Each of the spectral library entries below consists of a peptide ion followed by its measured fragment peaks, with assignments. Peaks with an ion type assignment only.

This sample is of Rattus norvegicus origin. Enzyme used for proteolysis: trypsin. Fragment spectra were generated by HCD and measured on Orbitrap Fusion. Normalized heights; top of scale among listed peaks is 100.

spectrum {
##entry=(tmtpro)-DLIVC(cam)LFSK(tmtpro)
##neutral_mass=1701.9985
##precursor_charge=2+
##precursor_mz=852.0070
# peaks
(120.081 : 7) imm. F
(199.180 : 2) internal LI-CO
(227.175 : 2) internal LI
(246.127 : 4) internal C(cam)L-CO
(260.106 : 5) internal VC(cam)
(274.122 : 5) internal C(cam)L
(305.214 : 26) tag ion
(373.190 : 8) internal IVC(cam)
(420.241 : 100) b1
(421.190 : 2) internal C(cam)LF
(451.320 : 32) y1
(486.274 : 2) internal LIVC(cam)
(505.330 : 11) a2
(533.325 : 67) b2
(538.352 : 35) y2
(618.414 : 15) a3
(646.409 : 57) b3
(685.420 : 19) y3
(717.482 : 4) a4
(745.477 : 33) b4
(798.505 : 8) y4
(877.513 : 6) a5
(905.508 : 19) b5
(906.511 : 21) b5 iso1
(958.535 : 18) y5
(959.537 : 20) y5 iso1
(1018.593 : 8) b6
(1057.603 : 7) y6
(1165.661 : 3) b7
(1170.688 : 2) y7
(1283.775 : 2) y8
}
Certainty: 0.99

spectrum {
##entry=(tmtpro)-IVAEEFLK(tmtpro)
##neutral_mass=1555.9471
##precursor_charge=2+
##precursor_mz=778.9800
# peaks
(120.081 : 18) imm. F
(171.113 : 3) internal VA
(201.087 : 3) internal AE
(305.214 : 60) tag ion
(330.129 : 2) internal AEE
(390.303 : 48) a1
(406.161 : 2) internal EEF
(418.298 : 100) b1
(429.198 : 5) internal VAEE
(451.320 : 77) y1
(477.198 : 3) internal AEEF
(489.372 : 5) a2
(517.367 : 42) b2
(560.410 : 3) a3
(564.404 : 25) y2
(588.404 : 22) b3
(689.451 : 5) a4
(711.472 : 23) y3
(717.446 : 26) b4
(769.972 : 2) precursor-H2O++
(818.493 : 6) a5
(822.505 : 2) y4-H2O
(840.514 : 13) y4
(846.489 : 36) b5
(965.563 : 7) a6
(969.557 : 12) y5
(993.557 : 29) b6
(1040.594 : 17) y6
(1078.646 : 2) a7
(1106.641 : 11) b7
(1139.663 : 18) y7
}
Certainty: 0.99

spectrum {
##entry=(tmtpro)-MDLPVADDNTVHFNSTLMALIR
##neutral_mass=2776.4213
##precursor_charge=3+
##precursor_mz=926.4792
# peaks
(120.081 : 13) imm. F
(169.134 : 7) internal PV-CO
(175.119 : 41) y1
(197.128 : 8) internal PV
(216.098 : 8) internal NT
(237.135 : 8) internal VH
(257.140 : 14) internal HF-CO
(271.177 : 12) y2-NH3
(285.134 : 21) internal HF
(302.097 : 8) internal ADD
(305.214 : 41) tag ion
(331.125 : 7) internal DNT
(383.193 : 18) internal PVAD
(401.286 : 8) y3
(436.254 : 13) b1
(472.323 : 12) y4
(498.219 : 15) internal PVADD
(551.281 : 84) b2
(603.365 : 12) y5
(636.369 : 13) a3
(651.852 : 30) y11++
(664.365 : 100) b3
(761.416 : 10) b4
(817.494 : 10) y7
(832.493 : 8) a5
(860.486 : 39) b5
(904.527 : 21) y8
(931.521 : 13) b6
(937.455 : 6) b14++
(1001.539 : 8) y9-NH3
(1018.570 : 69) y9
(1046.552 : 13) b7
(1161.576 : 10) b8
(1165.638 : 94) y10
(1302.696 : 60) y11
(1376.664 : 10) b10
(1401.760 : 16) y12
(1475.733 : 12) b11
(1502.815 : 7) y13
}
Certainty: 0.99

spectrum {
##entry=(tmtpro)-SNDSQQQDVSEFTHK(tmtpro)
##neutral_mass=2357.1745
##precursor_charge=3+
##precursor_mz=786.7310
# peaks
(120.081 : 6) imm. F
(169.097 : 3) internal VS-H2O
(187.108 : 6) internal VS
(198.087 : 5) internal SQ-H2O
(216.098 : 6) internal SQ
(217.082 : 5) internal SE
(239.114 : 9) internal TH
(244.093 : 15) internal QD
(249.123 : 4) internal FT
(257.124 : 10) internal QQ
(294.693 : 45) y2++
(305.214 : 35) tag ion
(336.211 : 4) y3-H2O++
(345.217 : 13) y3++
(372.151 : 21) internal QQD
(392.246 : 17) b1
(418.751 : 8) y4++
(451.320 : 100) y1
(483.272 : 4) y5++
(506.289 : 16) b2
(526.787 : 11) y6++
(576.322 : 5) y7++
(588.378 : 59) y2
(621.316 : 67) b3
(689.426 : 32) y3
(690.337 : 11) b4-H2O
(708.348 : 44) b4
(808.411 : 11) a5
(818.395 : 7) b5-H2O
(836.406 : 52) b5
(836.494 : 16) y4
(936.470 : 4) a6
(964.463 : 26) b6
(965.535 : 7) y5
(1052.568 : 21) y6
(1092.526 : 7) b7
(1093.523 : 8) b7 iso1
(1151.636 : 6) y7
(1190.525 : 4) b8-NH3
(1207.549 : 18) b8
(1266.663 : 4) y8
(1267.665 : 6) y8 iso1
(1306.618 : 5) b9
}
Certainty: 0.99

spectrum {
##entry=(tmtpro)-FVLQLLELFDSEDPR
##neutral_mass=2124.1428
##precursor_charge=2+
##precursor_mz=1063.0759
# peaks
(158.092 : 1) y1-NH3
(175.119 : 15) y1
(217.082 : 1) internal SE
(254.161 : 4) y2-H2O
(255.145 : 6) y2-NH3
(272.171 : 100) y2
(305.214 : 4) tag ion
(370.172 : 1) y3-NH3
(424.287 : 4) a1
(452.282 : 15) b1
(523.356 : 3) a2
(551.350 : 13) b2
(603.273 : 5) y5
(636.441 : 2) a3
(664.435 : 6) b3
(764.497 : 2) a4
(775.469 : 3) b4-NH3
(792.492 : 10) b4
(877.585 : 1) a5
(888.553 : 1) b5-NH3
(905.576 : 6) b5
(978.450 : 1) y8
(1018.658 : 4) b6
(1147.702 : 4) b7
(1220.582 : 1) y10
(1853.981 : 1) b13
}
Certainty: 0.99